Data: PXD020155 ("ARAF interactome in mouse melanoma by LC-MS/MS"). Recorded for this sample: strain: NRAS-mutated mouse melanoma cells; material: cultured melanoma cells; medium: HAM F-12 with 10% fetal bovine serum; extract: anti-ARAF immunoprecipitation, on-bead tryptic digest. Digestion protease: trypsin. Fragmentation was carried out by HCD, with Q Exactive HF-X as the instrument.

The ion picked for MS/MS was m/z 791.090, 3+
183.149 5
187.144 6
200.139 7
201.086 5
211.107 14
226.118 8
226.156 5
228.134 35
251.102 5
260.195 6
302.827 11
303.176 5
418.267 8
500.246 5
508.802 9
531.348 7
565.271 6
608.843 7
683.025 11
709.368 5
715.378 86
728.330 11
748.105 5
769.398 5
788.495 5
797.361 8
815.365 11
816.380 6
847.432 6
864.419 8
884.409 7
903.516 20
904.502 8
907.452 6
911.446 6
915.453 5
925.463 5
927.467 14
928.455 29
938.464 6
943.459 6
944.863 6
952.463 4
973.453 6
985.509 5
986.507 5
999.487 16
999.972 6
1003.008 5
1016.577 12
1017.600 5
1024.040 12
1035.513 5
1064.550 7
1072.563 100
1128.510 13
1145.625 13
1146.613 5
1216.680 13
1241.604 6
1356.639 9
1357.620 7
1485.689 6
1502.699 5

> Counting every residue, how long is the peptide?
Number of residues: 21.

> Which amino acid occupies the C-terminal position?
Lysine (K)

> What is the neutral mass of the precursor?
Mass (neutral) 2370.248 Da, computed as (m/z − 1.00728) × 3.

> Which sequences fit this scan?
* VQPPQQNYSLAELDEKISALK, 99%

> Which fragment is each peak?
200.139 a2 | 211.107 b2-NH3 | 228.134 b2 | 260.195 y2 | 418.267 y4 | 508.802 y9^2 | 531.348 y5 | 565.271 internal PPQQN | 608.843 y11^2 | 683.025 y18^3 | 715.378 y19^3 | 728.330 internal PPQQNY | 788.495 y7 | 903.516 y8 | 1024.040 y18^2 | 1072.563 y19^2 | 1145.625 y10 | 1216.680 y11